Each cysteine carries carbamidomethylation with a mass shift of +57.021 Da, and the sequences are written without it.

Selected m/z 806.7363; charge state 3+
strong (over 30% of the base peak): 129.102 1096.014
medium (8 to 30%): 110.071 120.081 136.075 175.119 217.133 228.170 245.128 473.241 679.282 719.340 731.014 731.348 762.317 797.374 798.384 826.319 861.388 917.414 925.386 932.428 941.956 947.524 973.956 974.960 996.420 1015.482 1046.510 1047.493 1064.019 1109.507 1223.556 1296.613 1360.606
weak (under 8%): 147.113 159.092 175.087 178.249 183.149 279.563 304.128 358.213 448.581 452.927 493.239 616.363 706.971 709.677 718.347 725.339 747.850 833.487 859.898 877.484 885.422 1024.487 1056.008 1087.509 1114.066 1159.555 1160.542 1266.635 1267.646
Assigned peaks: {"y(1) +R": 175.12, "y(5)": 679.28, "y(6) +M[+15.9949]": 826.32, "y(7) +V": 925.39, "y(8) +A": 996.42, "y(9) +L": 1109.51, "y(10) +N": 1223.56, "y(11) +H": 1360.61, "y(15)^2": 859.90, "y(16)^2 +D": 917.41, "y(17)^2 +I": 973.96, "y(18)^2 +F": 1047.49, "y(19)^2 +P": 1096.01, "y(19)^3": 731.01, "b(2) +KV": 228.17, "y(6)-64": 762.32, "y(7)-64": 861.39, "y(8)-64": 932.43, "y(10)-64": 1159.56, "y(11)-64": 1296.61, "y(19)-64^2": 1064.02, "y(19)-17^2": 1087.51, "b(17)-17^2": 941.96, "internal PFI": 358.21, "internal PFID": 473.24, "imm H": 110.07, "imm F": 120.08, "y(19)^3 iso1": 731.35}
Plausible peptides: {"KVPFIDSTGLHNLAVM[+15.9949]CEQSR": "99%"}
Modified residues: oxidation on M16 | Monoisotopic mass: 2417.1832 Da | Error: +1.6 ppm | Bonds covered: 13 of 20 | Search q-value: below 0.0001 | Precursor neutral mass: 2417.187 Da

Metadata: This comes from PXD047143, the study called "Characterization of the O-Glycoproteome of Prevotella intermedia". The sample originates from Prevotella intermedia ATCC 25611 = DSM 20706. Experimental condition: strain: ATCC 25611. The proteins were cleaved with trypsin. Spectra from Orbitrap Fusion Lumos.